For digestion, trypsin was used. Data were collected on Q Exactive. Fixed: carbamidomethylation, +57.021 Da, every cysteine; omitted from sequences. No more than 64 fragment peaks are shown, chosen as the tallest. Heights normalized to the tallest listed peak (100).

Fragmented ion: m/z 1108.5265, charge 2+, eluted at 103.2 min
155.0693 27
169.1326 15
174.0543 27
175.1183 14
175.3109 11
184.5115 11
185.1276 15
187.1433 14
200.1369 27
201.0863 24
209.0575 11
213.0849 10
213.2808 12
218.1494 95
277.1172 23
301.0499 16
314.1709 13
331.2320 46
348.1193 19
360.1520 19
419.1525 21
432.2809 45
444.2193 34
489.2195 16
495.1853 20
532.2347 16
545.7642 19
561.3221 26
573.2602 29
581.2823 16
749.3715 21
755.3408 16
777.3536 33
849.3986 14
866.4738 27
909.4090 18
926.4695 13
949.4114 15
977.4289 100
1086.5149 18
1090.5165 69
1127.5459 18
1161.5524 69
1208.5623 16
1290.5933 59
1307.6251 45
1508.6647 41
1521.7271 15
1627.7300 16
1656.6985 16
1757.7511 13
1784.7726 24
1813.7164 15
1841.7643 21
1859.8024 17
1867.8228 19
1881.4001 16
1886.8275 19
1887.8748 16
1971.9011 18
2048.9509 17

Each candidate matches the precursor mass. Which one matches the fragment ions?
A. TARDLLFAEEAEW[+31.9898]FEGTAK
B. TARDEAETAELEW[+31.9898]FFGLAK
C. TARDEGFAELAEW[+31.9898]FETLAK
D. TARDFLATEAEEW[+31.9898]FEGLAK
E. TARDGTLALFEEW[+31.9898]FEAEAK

C, TARDEGFAELAEW[+31.9898]FETLAK.

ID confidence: highly likely
Peaks accounted for:
218.15 → y2
331.23 → y3
432.28 → y4
561.32 → y5
926.47 → y7
1887.87 → y16
444.22 → b4
573.26 → b5
777.35 → b7
977.43 → b9
489.22 → b9^2
1090.52 → b10
545.76 → b10^2
1161.55 → b11
581.28 → b11^2
1290.59 → b12
1508.66 → b13
1784.77 → b15
200.14 → y2-H2O
1867.82 → b16-H2O
185.13 → int(LA)
201.09 → int(AE)
277.12 → int(FE)
314.17 → int(AEL)
348.12 → int(EW[+31.9898])
419.15 → int(AEW[+31.9898])
495.19 → int(EW[+31.9898]F)